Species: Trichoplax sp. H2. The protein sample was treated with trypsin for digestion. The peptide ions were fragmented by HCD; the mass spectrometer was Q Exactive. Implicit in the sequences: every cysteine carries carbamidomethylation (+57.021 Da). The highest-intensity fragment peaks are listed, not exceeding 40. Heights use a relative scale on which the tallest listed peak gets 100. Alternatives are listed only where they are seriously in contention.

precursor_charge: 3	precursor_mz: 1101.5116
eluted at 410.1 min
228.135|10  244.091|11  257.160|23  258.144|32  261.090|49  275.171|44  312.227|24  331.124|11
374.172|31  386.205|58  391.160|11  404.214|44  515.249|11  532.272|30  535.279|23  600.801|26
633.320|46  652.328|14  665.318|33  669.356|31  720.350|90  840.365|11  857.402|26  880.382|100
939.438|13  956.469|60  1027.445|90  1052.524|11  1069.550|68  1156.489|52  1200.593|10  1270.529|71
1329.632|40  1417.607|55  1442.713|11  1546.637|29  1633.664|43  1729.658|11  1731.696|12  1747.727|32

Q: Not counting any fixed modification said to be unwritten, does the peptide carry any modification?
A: No, there is none to report.

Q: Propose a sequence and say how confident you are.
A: VIVNNESAEIMEILNSEFNEFCSTQEQK (very high)

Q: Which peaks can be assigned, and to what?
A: 228.135 LN internal, 244.091 NE internal, 257.160 y2-18, 258.144 y2-17, 261.090 ME internal, 275.171 y2, 312.227 b3, 331.124 NES internal, 374.172 EIM internal, 386.205 y3-18, 391.160 EFN internal, 404.214 y3, 515.249 y4-17, 532.272 y4, 633.320 y5, 652.328 b6-17, 669.356 b6, 720.350 y6, 880.382 y7, 939.438 b9-17, 956.469 b9, 1027.445 y8, 1052.524 b10-17, 1069.550 b10, 1156.489 y9, 1200.593 b11, 1270.529 y10, 1329.632 b12, 1417.607 y11, 1442.713 b13, 1546.637 y12, 1633.664 y13, 1747.727 y14